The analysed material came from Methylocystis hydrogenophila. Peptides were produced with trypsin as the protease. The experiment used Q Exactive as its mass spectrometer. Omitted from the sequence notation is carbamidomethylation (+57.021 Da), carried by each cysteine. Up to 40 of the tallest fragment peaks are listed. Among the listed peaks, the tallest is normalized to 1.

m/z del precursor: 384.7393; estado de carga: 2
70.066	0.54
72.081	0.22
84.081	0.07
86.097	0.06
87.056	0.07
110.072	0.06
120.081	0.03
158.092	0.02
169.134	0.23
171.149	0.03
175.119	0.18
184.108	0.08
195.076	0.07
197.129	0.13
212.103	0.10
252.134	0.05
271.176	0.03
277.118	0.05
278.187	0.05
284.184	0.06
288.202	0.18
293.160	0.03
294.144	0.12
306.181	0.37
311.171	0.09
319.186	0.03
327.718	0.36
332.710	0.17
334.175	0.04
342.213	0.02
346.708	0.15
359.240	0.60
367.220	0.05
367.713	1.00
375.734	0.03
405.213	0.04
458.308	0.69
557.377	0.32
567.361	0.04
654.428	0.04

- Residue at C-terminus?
  Arginine (R)

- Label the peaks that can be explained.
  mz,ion
70.066,imm. P
72.081,imm. V
86.097,imm. L/I
87.056,a1+
158.092,y1-NH3+
169.134,internal PV-CO
175.119,y1+
184.108,a2+
195.076,b2-NH3+
197.129,internal PV
212.103,b2+
271.176,y2-NH3+
288.202,y2+
293.160,b3-H2O+
294.144,b3-NH3+
311.171,b3+
327.718,y6++
342.213,y3-NH3+
359.240,y3+
375.734,parent-H2O++
458.308,y4+
557.377,y5+
654.428,y6+

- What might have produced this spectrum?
  NPVVALR
Estimated confidence: 0.99